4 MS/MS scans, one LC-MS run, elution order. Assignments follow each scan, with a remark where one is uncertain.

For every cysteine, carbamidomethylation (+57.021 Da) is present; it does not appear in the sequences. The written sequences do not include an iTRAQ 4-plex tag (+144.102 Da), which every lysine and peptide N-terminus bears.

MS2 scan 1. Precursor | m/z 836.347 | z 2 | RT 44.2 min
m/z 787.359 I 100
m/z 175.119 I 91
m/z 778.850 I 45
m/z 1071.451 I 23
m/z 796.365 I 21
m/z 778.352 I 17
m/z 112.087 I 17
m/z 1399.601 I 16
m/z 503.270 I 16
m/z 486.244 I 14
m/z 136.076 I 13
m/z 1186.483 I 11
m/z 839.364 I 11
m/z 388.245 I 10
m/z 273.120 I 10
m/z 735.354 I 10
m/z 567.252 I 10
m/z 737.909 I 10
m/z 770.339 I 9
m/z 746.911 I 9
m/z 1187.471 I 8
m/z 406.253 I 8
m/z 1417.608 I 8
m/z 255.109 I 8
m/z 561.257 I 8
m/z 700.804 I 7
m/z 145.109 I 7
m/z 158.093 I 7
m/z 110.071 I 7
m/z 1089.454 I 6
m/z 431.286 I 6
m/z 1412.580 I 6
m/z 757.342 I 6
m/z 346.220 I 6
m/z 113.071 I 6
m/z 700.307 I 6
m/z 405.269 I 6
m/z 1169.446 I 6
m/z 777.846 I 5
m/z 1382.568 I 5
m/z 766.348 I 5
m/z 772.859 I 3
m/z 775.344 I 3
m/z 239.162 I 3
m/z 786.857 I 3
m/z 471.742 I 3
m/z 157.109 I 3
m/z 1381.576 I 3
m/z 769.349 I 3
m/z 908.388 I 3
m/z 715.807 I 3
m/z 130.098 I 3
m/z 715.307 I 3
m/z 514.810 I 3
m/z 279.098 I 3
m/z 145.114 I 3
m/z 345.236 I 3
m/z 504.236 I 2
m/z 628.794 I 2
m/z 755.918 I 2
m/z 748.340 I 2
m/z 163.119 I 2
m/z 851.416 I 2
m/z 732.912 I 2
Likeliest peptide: SRDYS(ph)GSQGGYDR
Match confidence: high
Assigned peaks:
m/z 787.359 I 100 precursor-H3PO4++
m/z 175.119 I 91 y1+
m/z 778.850 I 45 ?
m/z 1071.451 I 23 y10-H3PO4+
m/z 796.365 I 21 ?
m/z 778.352 I 17 ?
m/z 112.087 I 17 immonium R-NH3
m/z 1399.601 I 16 b12-H3PO4+
m/z 503.270 I 16 b3+
m/z 486.244 I 14 b3-NH3+
m/z 136.076 I 13 immonium Y
m/z 1186.483 I 11 y11-H3PO4+
m/z 839.364 I 11 y8+
m/z 388.245 I 10 b2+
m/z 273.120 I 10 y2-NH3+
m/z 735.354 I 10 b5-H3PO4+
m/z 567.252 I 10 y5+
m/z 737.909 I 10 ?
m/z 770.339 I 9 ?
m/z 746.911 I 9 ?
m/z 1187.471 I 8 ?
m/z 406.253 I 8 ?
m/z 1417.608 I 8 ?
m/z 255.109 I 8 ?
m/z 561.257 I 8 b10-H3PO4++
m/z 700.804 I 7 b12-H3PO4++ 13C
m/z 145.109 I 7 intact tag
m/z 158.093 I 7 y1-NH3+
m/z 110.071 I 7 ?
m/z 1089.454 I 6 ?
m/z 431.286 I 6 ?
m/z 1412.580 I 6 ?
m/z 757.342 I 6 ?
m/z 346.220 I 6 ?
m/z 113.071 I 6 ?
m/z 700.307 I 6 b12-H3PO4++
m/z 405.269 I 6 ?
m/z 1169.446 I 6 ?
m/z 777.846 I 5 ?
m/z 1382.568 I 5 ?
m/z 766.348 I 5 ?
m/z 772.859 I 3 ?
m/z 775.344 I 3 ?
m/z 239.162 I 3 ?
m/z 786.857 I 3 ?
m/z 471.742 I 3 ?
m/z 157.109 I 3 y1-H2O+
m/z 1381.576 I 3 ?
m/z 769.349 I 3 ?
m/z 908.388 I 3 y9-H3PO4+
m/z 715.807 I 3 ?
m/z 130.098 I 3 ?
m/z 715.307 I 3 ?
m/z 514.810 I 3 ?
m/z 279.098 I 3 int(DY)
m/z 145.114 I 3 ?
m/z 345.236 I 3 ?
m/z 504.236 I 2 b8-H3PO4++
m/z 628.794 I 2 ?
m/z 755.918 I 2 ?
m/z 748.340 I 2 ?
m/z 163.119 I 2 ?
m/z 851.416 I 2 ?
m/z 732.912 I 2 ?

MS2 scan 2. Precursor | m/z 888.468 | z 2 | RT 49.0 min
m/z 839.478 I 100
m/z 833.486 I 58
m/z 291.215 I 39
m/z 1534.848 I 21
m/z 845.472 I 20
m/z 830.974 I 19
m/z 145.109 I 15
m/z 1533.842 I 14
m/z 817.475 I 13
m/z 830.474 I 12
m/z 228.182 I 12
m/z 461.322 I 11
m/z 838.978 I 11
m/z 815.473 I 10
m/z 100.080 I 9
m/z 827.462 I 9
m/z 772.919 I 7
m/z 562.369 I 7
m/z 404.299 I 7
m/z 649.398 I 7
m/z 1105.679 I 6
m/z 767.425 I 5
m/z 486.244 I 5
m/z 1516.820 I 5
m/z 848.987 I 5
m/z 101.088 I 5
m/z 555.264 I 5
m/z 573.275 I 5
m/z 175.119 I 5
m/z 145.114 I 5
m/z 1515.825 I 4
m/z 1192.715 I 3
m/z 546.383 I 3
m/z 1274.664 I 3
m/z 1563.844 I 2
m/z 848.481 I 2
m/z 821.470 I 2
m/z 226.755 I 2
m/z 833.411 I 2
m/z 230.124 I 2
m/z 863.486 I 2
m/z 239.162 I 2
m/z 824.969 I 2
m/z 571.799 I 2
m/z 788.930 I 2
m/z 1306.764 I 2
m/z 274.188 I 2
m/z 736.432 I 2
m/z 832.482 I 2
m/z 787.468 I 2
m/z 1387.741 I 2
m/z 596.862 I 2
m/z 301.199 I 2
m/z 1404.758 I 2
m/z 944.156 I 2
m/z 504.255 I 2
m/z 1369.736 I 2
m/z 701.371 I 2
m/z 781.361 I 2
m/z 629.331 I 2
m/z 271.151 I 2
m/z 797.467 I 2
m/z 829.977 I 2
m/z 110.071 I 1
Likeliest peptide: S(ph)GTNSKPSSTGLK
Match confidence: moderate
Runners-up: SGT(ph)NSKPSSTGLK, very low
Too few site-determining ions to place the modification firmly.
Assigned peaks, assuming the first:
m/z 839.478 I 100 precursor-H3PO4++
m/z 833.486 I 58 y7+
m/z 291.215 I 39 y1+
m/z 1534.848 I 21 ?
m/z 845.472 I 20 b6-H3PO4+
m/z 830.974 I 19 ?
m/z 145.109 I 15 intact tag
m/z 1533.842 I 14 ?
m/z 817.475 I 13 ?
m/z 830.474 I 12 ?
m/z 228.182 I 12 ?
m/z 461.322 I 11 y3+
m/z 838.978 I 11 ?
m/z 815.473 I 10 y7-H2O+
m/z 100.080 I 9 ?
m/z 827.462 I 9 ?
m/z 772.919 I 7 ?
m/z 562.369 I 7 y4+
m/z 404.299 I 7 y2+
m/z 649.398 I 7 y5+
m/z 1105.679 I 6 y8+
m/z 767.425 I 5 ?
m/z 486.244 I 5 b4-H3PO4+
m/z 1516.820 I 5 ?
m/z 848.987 I 5 ?
m/z 101.088 I 5 ?
m/z 555.264 I 5 b8-H2O++
m/z 573.275 I 5 b5-H3PO4+
m/z 175.119 I 5 ?
m/z 145.114 I 5 ?
m/z 1515.825 I 4 ?
m/z 1192.715 I 3 y9+
m/z 546.383 I 3 ?
m/z 1274.664 I 3 b11-H3PO4+
m/z 1563.844 I 2 ?
m/z 848.481 I 2 ?
m/z 821.470 I 2 ?
m/z 226.755 I 2 ?
m/z 833.411 I 2 ?
m/z 230.124 I 2 ?
m/z 863.486 I 2 ?
m/z 239.162 I 2 ?
m/z 824.969 I 2 ?
m/z 571.799 I 2 ?
m/z 788.930 I 2 ?
m/z 1306.764 I 2 y10+
m/z 274.188 I 2 y1-NH3+
m/z 736.432 I 2 y6+
m/z 832.482 I 2 ?
m/z 787.468 I 2 ?
m/z 1387.741 I 2 b12-H3PO4+
m/z 596.862 I 2 y9++
m/z 301.199 I 2 ?
m/z 1404.758 I 2 ?
m/z 944.156 I 2 ?
m/z 504.255 I 2 ?
m/z 1369.736 I 2 ?
m/z 701.371 I 2 ?
m/z 781.361 I 2 ?
m/z 629.331 I 2 ?
m/z 271.151 I 2 b2-H3PO4+
m/z 797.467 I 2 ?
m/z 829.977 I 2 ?
m/z 110.071 I 1 ?

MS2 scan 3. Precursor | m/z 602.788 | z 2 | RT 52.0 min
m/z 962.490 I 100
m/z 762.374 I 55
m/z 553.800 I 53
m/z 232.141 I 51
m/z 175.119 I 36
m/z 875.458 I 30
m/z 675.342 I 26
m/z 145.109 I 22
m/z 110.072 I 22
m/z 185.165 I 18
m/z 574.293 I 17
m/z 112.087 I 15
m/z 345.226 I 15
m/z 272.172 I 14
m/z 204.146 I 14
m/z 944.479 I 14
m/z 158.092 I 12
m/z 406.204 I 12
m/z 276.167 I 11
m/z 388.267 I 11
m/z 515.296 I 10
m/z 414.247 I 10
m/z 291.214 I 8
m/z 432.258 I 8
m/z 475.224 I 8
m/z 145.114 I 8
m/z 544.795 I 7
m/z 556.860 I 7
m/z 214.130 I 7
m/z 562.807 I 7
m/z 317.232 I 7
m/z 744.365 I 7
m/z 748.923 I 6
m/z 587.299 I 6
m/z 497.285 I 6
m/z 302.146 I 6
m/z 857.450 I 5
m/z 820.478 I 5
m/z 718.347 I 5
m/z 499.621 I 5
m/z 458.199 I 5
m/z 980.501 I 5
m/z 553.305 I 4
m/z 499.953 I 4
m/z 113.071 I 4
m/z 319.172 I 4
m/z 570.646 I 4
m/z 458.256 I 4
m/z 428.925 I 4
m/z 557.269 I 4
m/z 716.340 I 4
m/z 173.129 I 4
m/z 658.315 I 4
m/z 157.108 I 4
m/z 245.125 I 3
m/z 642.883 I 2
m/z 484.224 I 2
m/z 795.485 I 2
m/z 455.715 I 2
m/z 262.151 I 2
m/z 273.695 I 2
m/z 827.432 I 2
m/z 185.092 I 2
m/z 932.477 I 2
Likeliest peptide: SISTVS(ph)SGSR
Match confidence: high
Assigned peaks:
m/z 962.490 I 100 ?
m/z 762.374 I 55 y8-H3PO4+
m/z 553.800 I 53 precursor-H3PO4++
m/z 232.141 I 51 b1+
m/z 175.119 I 36 y1+
m/z 875.458 I 30 y9-H3PO4+
m/z 675.342 I 26 y7-H3PO4+
m/z 145.109 I 22 intact tag
m/z 110.072 I 22 ?
m/z 185.165 I 18 ?
m/z 574.293 I 17 y6-H3PO4+
m/z 112.087 I 15 immonium R-NH3
m/z 345.226 I 15 b2+
m/z 272.172 I 14 ?
m/z 204.146 I 14 a1+
m/z 944.479 I 14 ?
m/z 158.092 I 12 y1-NH3+
m/z 406.204 I 12 y4+
m/z 276.167 I 11 ?
m/z 388.267 I 11 ?
m/z 515.296 I 10 b4-H2O+
m/z 414.247 I 10 b3-H2O+
m/z 291.214 I 8 ?
m/z 432.258 I 8 b3+
m/z 475.224 I 8 y5-H3PO4+
m/z 145.114 I 8 ?
m/z 544.795 I 7 ?
m/z 556.860 I 7 ?
m/z 214.130 I 7 ?
m/z 562.807 I 7 ?
m/z 317.232 I 7 a2+
m/z 744.365 I 7 ?
m/z 748.923 I 6 ?
m/z 587.299 I 6 ?
m/z 497.285 I 6 ?
m/z 302.146 I 6 y3-NH3+
m/z 857.450 I 5 ?
m/z 820.478 I 5 ?
m/z 718.347 I 5 ?
m/z 499.621 I 5 ?
m/z 458.199 I 5 ?
m/z 980.501 I 5 ?
m/z 553.305 I 4 ?
m/z 499.953 I 4 ?
m/z 113.071 I 4 ?
m/z 319.172 I 4 y3+
m/z 570.646 I 4 ?
m/z 458.256 I 4 ?
m/z 428.925 I 4 ?
m/z 557.269 I 4 ?
m/z 716.340 I 4 ?
m/z 173.129 I 4 ?
m/z 658.315 I 4 ?
m/z 157.108 I 4 y1-H2O+
m/z 245.125 I 3 y2-NH3+
m/z 642.883 I 2 ?
m/z 484.224 I 2 ?
m/z 795.485 I 2 ?
m/z 455.715 I 2 ?
m/z 262.151 I 2 y2+
m/z 273.695 I 2 ?
m/z 827.432 I 2 ?
m/z 185.092 I 2 ?
m/z 932.477 I 2 b9-H3PO4+

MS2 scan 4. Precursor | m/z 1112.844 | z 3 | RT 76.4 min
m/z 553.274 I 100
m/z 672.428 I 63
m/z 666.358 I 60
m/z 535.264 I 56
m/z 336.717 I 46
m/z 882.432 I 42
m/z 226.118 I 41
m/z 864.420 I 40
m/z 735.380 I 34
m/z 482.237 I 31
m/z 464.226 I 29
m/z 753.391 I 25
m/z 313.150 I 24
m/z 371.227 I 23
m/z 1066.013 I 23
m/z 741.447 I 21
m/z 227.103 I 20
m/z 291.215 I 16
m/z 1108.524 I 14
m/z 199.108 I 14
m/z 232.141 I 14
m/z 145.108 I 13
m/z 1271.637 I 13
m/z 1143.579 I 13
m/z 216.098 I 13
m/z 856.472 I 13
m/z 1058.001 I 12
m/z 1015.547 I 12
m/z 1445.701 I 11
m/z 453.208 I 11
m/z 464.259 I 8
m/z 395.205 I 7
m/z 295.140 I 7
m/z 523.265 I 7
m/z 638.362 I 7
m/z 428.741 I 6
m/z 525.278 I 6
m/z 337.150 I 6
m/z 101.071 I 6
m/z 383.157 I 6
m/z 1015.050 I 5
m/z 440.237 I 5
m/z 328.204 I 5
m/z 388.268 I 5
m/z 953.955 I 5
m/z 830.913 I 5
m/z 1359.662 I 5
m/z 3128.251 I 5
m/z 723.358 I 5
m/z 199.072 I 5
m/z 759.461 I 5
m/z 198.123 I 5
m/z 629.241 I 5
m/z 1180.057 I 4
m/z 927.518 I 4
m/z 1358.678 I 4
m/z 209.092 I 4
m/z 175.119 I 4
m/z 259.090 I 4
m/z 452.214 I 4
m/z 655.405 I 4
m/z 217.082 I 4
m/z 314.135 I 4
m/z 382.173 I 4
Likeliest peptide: SYSALSEPEPQSSASQSSGASEADS(ph)PRQK
Match confidence: very high
Assigned peaks:
m/z 553.274 I 100 b4+
m/z 672.428 I 63 y4+
m/z 666.358 I 60 b5+
m/z 535.264 I 56 b4-H2O+
m/z 336.717 I 46 y4++
m/z 882.432 I 42 b7+
m/z 226.118 I 41 int(PQ)
m/z 864.420 I 40 b7-H2O+
m/z 735.380 I 34 b6-H2O+
m/z 482.237 I 31 b3+
m/z 464.226 I 29 b3-H2O+
m/z 753.391 I 25 b6+
m/z 313.150 I 24 int(PQS)
m/z 371.227 I 23 y5-H3PO4++
m/z 1066.013 I 23 y20-H3PO4++
m/z 741.447 I 21 y5-H3PO4+
m/z 227.103 I 20 int(EP)
m/z 291.215 I 16 y1+
m/z 1108.524 I 14 b9+
m/z 199.108 I 14 int(EP-CO)
m/z 232.141 I 14 b1+
m/z 145.108 I 13 intact tag
m/z 1271.637 I 13 y11-H3PO4+
m/z 1143.579 I 13 y9-H3PO4+
m/z 216.098 I 13 int(QS)
m/z 856.472 I 13 y6-H3PO4+
m/z 1058.001 I 12 ?
m/z 1015.547 I 12 ?
m/z 1445.701 I 11 y13-H3PO4+
m/z 453.208 I 11 ?
m/z 464.259 I 8 y7-H3PO4++
m/z 395.205 I 7 b2+
m/z 295.140 I 7 int(PQS-H2O)
m/z 523.265 I 7 ?
m/z 638.362 I 7 a5+
m/z 428.741 I 6 y6-H3PO4++
m/z 525.278 I 6 a4+
m/z 337.150 I 6 ?
m/z 101.071 I 6 immonium Q
m/z 383.157 I 6 ?
m/z 1015.050 I 5 ?
m/z 440.237 I 5 ?
m/z 328.204 I 5 y4-NH3++
m/z 388.268 I 5 ?
m/z 953.955 I 5 ?
m/z 830.913 I 5 ?
m/z 1359.662 I 5 ?
m/z 3128.251 I 5 ?
m/z 723.358 I 5 y13-H3PO4++
m/z 199.072 I 5 int(SE-H2O)
m/z 759.461 I 5 ?
m/z 198.123 I 5 int(PQ-CO)
m/z 629.241 I 5 ?
m/z 1180.057 I 4 ?
m/z 927.518 I 4 y7-H3PO4+
m/z 1358.678 I 4 y12-H3PO4+
m/z 209.092 I 4 int(EP-H2O)
m/z 175.119 I 4 ?
m/z 259.090 I 4 ?
m/z 452.214 I 4 int(PEPQ)
m/z 655.405 I 4 y4-NH3+
m/z 217.082 I 4 int(SE)
m/z 314.135 I 4 int(SEP)
m/z 382.173 I 4 ?

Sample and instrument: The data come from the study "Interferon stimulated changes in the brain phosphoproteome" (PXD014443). organism=Mus musculus. The study asks how type I interferon (IFN-α) changes protein phosphorylation in the brain. Primary mouse microglia and astrocytes were treated with IFN-α for 0, 5, 15 and 30 min, and cerebella of transgenic GIFN39 mice with brain-targeted IFN-α production were compared with wild-type mice. Conditions were multiplexed with isobaric labels, and peptides were split into phospho-enriched and non-phosphorylated populations with HILIC fractionation. Sample details: material: primary astrocytes; extract: singly phosphorylated peptides; fraction: 2. Protein cleavage by trypsin. The spectra were recorded on Q Exactive.